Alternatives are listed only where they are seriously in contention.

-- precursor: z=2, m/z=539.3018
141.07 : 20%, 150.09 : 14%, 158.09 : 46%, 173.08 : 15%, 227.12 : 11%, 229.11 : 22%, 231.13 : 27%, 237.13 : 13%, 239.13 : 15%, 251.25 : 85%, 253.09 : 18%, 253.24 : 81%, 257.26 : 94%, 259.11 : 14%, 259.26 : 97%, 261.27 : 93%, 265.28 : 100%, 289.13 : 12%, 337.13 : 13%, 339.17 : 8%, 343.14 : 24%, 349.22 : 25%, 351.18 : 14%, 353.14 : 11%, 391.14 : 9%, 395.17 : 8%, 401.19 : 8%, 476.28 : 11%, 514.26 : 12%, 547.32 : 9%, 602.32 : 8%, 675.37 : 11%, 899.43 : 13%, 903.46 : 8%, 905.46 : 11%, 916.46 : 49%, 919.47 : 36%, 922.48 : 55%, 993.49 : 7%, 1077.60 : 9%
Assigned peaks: 602.32 is y5, 476.28 is b2 +[TMTpro]-GN, 547.32 is b3 +A, 675.37 is b4 +Q, 514.26 is y4-NH3, 1077.60 is precursor
Leading candidate: [TMTpro]-GNAQIDR, probability 90%
Calculated mass: 1076.5899 Da | Precursor mass error: -0.8 ppm | Matched intensity: 5% | Bonds covered: 3 of 6 | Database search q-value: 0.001 | Measured neutral mass: 1076.589 Da | Order not shown by the fragments: G1-N2, I5-R7

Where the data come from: The sample derives from Cricetulus griseus. The study examines how S-sulfocysteine, a cysteine derivative used in feeds, is taken up and metabolized by antibody-producing CHO-K1 GS cells during a fed-batch process. Cells fed cysteine or S-sulfocysteine were sampled over culture days for metabolomics and TMT-based proteomics. These runs are high-pH fractions of one TMT-multiplexed day-10 proteome sample. The sample: run type: fraction series; strain: CHO-K1 GS; material: cells; extract: tryptic peptides, high pH reversed-phase fraction; fraction: fraction 1. Digestion protease: trypsin. The measurements were made on timsTOF Pro.